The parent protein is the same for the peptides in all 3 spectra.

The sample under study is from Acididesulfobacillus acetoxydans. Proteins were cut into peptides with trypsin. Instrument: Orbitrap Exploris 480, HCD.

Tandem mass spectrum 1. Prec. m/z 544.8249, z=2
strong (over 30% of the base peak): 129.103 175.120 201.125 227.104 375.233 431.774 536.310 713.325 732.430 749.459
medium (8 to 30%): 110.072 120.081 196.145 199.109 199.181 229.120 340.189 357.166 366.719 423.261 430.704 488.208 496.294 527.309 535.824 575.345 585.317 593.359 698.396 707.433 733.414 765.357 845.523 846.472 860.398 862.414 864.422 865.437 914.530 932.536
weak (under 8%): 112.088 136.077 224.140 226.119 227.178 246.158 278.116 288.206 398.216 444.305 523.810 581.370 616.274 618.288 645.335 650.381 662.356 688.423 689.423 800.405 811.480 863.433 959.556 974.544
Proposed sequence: PELPAHLRR (secure, 99%)
Assignments:
175.120,y1
444.305,y3
581.370,y4
749.459,y6
375.233,y6^2
431.774,y7^2
496.294,y8^2
227.104,b2
340.189,b3
645.335,b6
914.530,b8
732.430,y6-NH3
366.719,y6-NH3^2
845.523,y7-NH3
423.261,y7-NH3^2
974.544,y8-NH3
199.109,a2
535.824,precursor-H2O^2
536.310,precursor-NH3^2
575.345,int PAHLR
110.072,Imm-H
112.088,Imm-R-NH3

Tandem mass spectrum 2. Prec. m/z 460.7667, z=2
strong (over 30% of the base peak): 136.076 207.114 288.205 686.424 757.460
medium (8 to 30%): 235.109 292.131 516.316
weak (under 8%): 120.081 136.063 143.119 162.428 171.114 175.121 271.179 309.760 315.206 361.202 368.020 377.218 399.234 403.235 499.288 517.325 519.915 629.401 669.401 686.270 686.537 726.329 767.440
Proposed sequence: YAGLLDLR (secure, 99%)
Assignments:
175.121,y1
288.205,y2
403.235,y3
516.316,y4
629.401,y5
315.206,y5^2
686.424,y6
757.460,y7
235.109,b2
292.131,b3
271.179,y2-NH3
499.288,y4-NH3
669.401,y6-NH3
207.114,a2
143.119,int GL-CO
171.114,int GL
136.076,Imm-Y

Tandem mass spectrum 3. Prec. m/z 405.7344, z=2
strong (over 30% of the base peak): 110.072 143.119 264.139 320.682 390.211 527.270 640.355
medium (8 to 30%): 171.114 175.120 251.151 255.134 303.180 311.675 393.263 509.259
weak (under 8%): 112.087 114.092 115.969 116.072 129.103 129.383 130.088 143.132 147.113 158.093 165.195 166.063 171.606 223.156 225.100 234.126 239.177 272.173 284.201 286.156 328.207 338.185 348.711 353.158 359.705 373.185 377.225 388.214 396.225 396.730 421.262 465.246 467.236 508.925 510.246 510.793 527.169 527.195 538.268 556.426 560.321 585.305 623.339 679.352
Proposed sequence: GLLHSGAR (secure, 99%)
Assignments:
175.120,y1
303.180,y3
390.211,y4
527.270,y5
264.139,y5^2
640.355,y6
320.682,y6^2
377.225,y7^2
171.114,b2
284.201,b3
421.262,b4
158.093,y1-NH3
286.156,y3-NH3
373.185,y4-NH3
509.259,y5-H2O
510.246,y5-NH3
255.134,y5-H2O^2
311.675,y6-H2O^2
143.119,a2
393.263,a4
396.730,precursor-H2O^2
223.156,int LH-CO
225.100,int HS
251.151,int LH
338.185,int LHS
353.158,int HSGA
110.072,Imm-H
112.087,Imm-R-NH3

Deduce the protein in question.
glycerol-3-phosphate dehydrogenase (DEACI_1301, A0A8S0W2E3).

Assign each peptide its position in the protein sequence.
GLLHSGAR (49-56), PELPAHLRR (395-403), YAGLLDLR (536-543).

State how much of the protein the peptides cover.
25/549 residues (5%).